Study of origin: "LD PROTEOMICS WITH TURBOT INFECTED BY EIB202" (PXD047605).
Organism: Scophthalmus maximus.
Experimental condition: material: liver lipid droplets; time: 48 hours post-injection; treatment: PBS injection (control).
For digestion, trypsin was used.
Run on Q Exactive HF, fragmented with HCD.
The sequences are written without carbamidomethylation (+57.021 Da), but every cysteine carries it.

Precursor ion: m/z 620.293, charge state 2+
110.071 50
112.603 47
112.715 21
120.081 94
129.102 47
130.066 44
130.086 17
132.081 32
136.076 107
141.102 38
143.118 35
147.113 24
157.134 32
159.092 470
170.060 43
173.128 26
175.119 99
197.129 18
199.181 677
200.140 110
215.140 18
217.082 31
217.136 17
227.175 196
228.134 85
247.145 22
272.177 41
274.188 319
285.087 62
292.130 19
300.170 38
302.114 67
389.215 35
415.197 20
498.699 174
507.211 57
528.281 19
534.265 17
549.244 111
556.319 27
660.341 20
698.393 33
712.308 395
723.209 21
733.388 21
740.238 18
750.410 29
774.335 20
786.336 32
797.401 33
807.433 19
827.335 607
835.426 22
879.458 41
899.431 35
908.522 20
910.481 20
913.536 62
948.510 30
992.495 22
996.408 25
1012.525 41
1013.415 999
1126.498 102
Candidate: LLWDYCDVR (confident)
Elemental formula: C56H82N14O16S
Calculated monoisotopic mass: 1238.5754 Da
Intensity explained: 75%
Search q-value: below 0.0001
Precursor neutral mass: 1238.571 Da
Fragment annotation:
- imm Y, 136.08
- imm W, 159.09
- y(1), 175.12
- a(2), 199.18
- b(2), 227.18
- internal LW-CO, 272.18
- y(2), 274.19
- internal LW, 300.17
- internal WD, 302.11
- y(3), 389.22
- internal LWD, 415.20
- y(7)-NH3²⁺, 498.70
- y(7)²⁺, 507.21
- b(4), 528.28
- y(4), 549.24
- y(5), 712.31
- y(6), 827.34
- y(7), 1013.42
- y(8), 1126.50